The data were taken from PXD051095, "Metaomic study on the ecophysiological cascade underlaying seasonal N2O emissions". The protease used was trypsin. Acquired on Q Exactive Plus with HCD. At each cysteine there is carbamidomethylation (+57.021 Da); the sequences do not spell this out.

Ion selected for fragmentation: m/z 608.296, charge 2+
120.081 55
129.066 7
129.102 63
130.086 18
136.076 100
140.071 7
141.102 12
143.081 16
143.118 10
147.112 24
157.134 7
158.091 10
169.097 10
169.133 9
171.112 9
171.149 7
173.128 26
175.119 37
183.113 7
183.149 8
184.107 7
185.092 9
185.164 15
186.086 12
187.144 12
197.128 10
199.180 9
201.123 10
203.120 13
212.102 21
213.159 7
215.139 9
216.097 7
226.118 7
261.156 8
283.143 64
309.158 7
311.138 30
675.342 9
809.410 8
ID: YFMVAANASNK, 0.90
Calculated monoisotopic mass: 1214.5754 Da
Explained intensity: 60%
Bonds covered: 4 of 10
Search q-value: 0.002
Neutral mass: 1214.577 Da
Order not fixed by the main ion series: Y1-F2, M3-V4, A5-S9
Assigned peaks: y1 at 147.11, y2 at 261.16, y7 at 675.34, b2 at 311.14, y1-H2O at 129.10, y1-NH3 at 130.09, a2 at 283.14, internal-AA at 143.08, internal-VA-CO at 143.12, internal-AN-CO at 158.09, internal-VA at 171.11, internal-AN at 186.09, F immonium at 120.08, Y immonium at 136.08